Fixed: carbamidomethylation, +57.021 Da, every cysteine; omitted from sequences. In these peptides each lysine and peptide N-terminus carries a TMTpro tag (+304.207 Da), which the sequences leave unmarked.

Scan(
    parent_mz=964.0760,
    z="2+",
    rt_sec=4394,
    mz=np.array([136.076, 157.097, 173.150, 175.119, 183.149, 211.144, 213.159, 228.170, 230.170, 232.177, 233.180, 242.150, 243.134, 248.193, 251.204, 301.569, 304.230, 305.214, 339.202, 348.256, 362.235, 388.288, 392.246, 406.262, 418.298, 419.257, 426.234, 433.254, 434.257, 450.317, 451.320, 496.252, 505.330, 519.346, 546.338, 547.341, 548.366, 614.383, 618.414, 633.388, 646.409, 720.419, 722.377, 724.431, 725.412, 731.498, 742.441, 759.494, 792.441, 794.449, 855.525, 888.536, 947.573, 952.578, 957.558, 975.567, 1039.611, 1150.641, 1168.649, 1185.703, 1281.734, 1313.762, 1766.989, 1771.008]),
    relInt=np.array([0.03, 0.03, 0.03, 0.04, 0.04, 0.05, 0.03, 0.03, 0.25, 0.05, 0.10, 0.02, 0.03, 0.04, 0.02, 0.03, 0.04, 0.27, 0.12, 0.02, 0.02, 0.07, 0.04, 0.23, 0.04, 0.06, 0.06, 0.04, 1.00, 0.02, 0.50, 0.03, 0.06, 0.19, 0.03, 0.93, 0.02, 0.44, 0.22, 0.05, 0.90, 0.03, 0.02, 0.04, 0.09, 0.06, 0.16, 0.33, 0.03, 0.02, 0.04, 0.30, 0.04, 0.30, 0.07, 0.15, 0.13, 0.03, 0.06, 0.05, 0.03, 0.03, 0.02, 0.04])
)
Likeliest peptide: ELVIESPLQYK (very high)
Molecular formula: C77[13C]14H149N15[15N]4O25
Monoisotopic mass: 1926.1323 Da
Bond coverage: 10 of 10
Species: Rattus norvegicus
What each peak is: Imm-Y at 136.076, internal PL-28 at 183.149, internal PL at 211.144, internal LV at 213.159, internal LQ at 242.150, internal IE at 243.134, cleaved tag at 305.214, internal PLQ at 339.202, a_1 at 406.262, internal SPLQ at 426.234, b_1 at 434.257, y_1 at 451.320, a_2 at 519.346, b_2 at 547.341, y_2 at 614.383, a_3 at 618.414, b_3 at 646.409, y_3-18 at 724.431, y_3-17 at 725.412, a_4 at 731.498, y_3 at 742.441, b_4 at 759.494, y_4 at 855.525, b_5 at 888.536, a_6 at 947.573, y_5 at 952.578, b_6-18 at 957.558, b_6 at 975.567, y_6 at 1039.611, y_7-18 at 1150.641, y_7 at 1168.649, b_8 at 1185.703, y_8 at 1281.734, b_9 at 1313.762

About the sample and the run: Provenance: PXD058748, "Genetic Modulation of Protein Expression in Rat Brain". Sample: Rattus norvegicus. Conditions of this sample: material: whole brain. The digestion used trypsin. Peptides were fragmented with HCD and the spectra were recorded on Orbitrap Fusion.